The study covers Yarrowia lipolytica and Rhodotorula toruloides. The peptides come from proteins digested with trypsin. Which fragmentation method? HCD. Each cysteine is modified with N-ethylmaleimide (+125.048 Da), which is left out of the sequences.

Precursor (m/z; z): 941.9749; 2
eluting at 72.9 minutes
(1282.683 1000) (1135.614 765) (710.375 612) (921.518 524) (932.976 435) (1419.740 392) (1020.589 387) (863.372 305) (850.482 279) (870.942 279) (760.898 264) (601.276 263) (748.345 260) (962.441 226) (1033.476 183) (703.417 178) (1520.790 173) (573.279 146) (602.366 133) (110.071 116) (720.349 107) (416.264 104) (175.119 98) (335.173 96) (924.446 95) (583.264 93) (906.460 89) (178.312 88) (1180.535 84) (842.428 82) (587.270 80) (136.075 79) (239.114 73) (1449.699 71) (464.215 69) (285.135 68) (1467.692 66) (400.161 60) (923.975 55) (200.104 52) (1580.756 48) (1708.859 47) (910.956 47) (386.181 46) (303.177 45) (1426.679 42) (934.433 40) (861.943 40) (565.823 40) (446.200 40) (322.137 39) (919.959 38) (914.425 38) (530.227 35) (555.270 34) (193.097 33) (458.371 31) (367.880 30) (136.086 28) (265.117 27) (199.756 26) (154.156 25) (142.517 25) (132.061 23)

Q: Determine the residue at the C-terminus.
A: The residue is arginine (R).

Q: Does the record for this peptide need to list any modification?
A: No, nothing to report.

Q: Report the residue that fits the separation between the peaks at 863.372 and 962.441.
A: The residue matching the gap of 99.069 is valine (V), residue mass 99.068.

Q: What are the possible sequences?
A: AAGYTHFDVAFTSVLQR
Confidence: confident, 99%
Competing matches: -

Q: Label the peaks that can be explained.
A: immonium H at 110.071, immonium Y at 136.075, y1 at 175.119, b3 at 200.104, internal TH at 239.114, internal YT at 265.117, internal HF at 285.135, y2 at 303.177, internal THF at 386.181, internal HFD at 400.161, y3 at 416.264, b5-H2O at 446.200, b5 at 464.215, a6 at 573.279, b6-H2O at 583.264, b6 at 601.276, y5 at 602.366, y6 at 703.417, y12++ at 710.375, a7 at 720.349, b7 at 748.345, y13++ at 760.898, y14++ at 842.428, y7 at 850.482, y15-H2O++ at 861.943, b8 at 863.372, y15++ at 870.942, y16++ at 906.460, y8 at 921.518, p-H2O++ at 932.976, b9 at 962.441, y9 at 1020.589, b10 at 1033.476, y10 at 1135.614, b11 at 1180.535, y11 at 1282.683, y12 at 1419.740, b14-H2O at 1449.699, b14 at 1467.692, y13 at 1520.790

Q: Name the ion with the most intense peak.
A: m/z 1282.683 is labelled y11, which refers to the last 11 residues (FDVAFTSVLQR), charge 1+.

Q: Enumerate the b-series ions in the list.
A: b3, b5, b6, b7, b8, b9, b10, b11 and b14.